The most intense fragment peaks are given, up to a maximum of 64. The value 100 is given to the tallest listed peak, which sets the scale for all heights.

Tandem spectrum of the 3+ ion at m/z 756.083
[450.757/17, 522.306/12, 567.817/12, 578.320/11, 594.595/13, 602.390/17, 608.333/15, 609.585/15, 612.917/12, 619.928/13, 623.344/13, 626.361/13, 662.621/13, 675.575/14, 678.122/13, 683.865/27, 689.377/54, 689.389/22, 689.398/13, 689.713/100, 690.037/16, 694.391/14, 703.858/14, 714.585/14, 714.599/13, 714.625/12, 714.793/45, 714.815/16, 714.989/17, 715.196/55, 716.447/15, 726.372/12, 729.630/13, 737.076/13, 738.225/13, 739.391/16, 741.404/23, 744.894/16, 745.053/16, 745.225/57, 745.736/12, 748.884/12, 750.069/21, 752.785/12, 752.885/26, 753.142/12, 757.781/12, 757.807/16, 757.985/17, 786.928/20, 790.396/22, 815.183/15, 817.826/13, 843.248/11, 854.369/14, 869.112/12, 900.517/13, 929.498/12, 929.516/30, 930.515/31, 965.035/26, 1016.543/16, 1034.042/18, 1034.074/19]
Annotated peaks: y8(2+) (450.757) | b5 (522.306) | b11-H2O(2+) (567.817) | y11(2+) (608.333) | b6 (623.344) | b12(2+) (626.361) | b13(2+) (683.865) | y19(3+) (689.377) | y19(3+) isotope (689.713) | b7 (694.391) | b14-NH3(2+) (703.858) | precursor-H2O(3+) (750.069) | y14(2+) (786.928) | y8 (900.517) | y17(2+) (929.516) | y18(2+) (965.035)
Ranked matches:
1. TVHAITATQKTVDGPSGKLWR	0.90
Modifications: none | Elemental formula: C100H164N30O30 | Theoretical neutral mass: 2265.2230 Da | Explained intensity: 32% | Cleavages seen: 9 of 20 | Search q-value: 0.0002 | Measured neutral mass: 2265.227 Da

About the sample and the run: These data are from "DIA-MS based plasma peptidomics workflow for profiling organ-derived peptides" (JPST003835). The sample was prepared from Mus musculus. Experimental condition: material: liver; extract: endogenous peptide extract. There was no protease digestion in this experiment. Which instrument? timsTOF HT.